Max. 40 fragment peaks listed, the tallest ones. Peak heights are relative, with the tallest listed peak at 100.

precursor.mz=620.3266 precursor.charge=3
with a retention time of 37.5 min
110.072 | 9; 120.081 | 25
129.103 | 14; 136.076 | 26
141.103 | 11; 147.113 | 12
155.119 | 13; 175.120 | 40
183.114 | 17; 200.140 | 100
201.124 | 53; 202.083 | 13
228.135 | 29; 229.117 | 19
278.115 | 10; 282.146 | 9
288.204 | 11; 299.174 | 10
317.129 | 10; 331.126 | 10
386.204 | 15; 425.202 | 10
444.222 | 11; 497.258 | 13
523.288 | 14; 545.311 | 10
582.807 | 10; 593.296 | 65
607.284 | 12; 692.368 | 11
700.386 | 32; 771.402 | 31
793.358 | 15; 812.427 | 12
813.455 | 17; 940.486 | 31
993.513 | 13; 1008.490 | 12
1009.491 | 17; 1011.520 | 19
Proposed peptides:
#1 ATPPSVAAPPAGAPEVAAER, probability 60%
#2 another sequence or form, probability 40%
Measured neutral mass: 1857.958 Da
Interpreted peaks:
  175.120 y1+
  386.204 y7++
  545.311 y5+
  582.807 y12++
  771.402 y7+

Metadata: Digestion protease: trypsin. MS/MS fragmentation: HCD.